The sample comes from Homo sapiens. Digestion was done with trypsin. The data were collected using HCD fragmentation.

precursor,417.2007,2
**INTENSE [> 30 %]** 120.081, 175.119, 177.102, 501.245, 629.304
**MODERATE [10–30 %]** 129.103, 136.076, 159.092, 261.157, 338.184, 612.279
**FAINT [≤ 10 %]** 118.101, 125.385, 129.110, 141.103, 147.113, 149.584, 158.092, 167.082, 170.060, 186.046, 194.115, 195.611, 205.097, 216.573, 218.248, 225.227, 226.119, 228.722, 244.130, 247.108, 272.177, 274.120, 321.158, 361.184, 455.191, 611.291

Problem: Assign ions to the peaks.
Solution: 120.081 -> Imm-F | 136.076 -> Imm-Y | 158.092 -> y1-NH3 | 175.119 -> y1 | 177.102 -> a2 | 205.097 -> b2 | 321.158 -> y2-NH3 | 338.184 -> y2 | 455.191 -> QYY internal | 501.245 -> y3 | 611.291 -> y4-H2O | 612.279 -> y4-NH3 | 629.304 -> y4

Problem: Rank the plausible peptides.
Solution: GFQYYR
Chance of being right: 95%
Could also be: none

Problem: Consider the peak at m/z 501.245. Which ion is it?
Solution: Peak m/z 501.245 -> y3: the last 3 residues (YYR), charge 1+.

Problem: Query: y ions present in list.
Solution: y1, y2, y3 and y4.

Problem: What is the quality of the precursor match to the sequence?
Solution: Since the calculated m/z is 417.2007, the error works out to +0.1 ppm.

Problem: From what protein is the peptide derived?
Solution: F-box only protein 22 (FBXO22, Q8NEZ5), residues 330 to 335.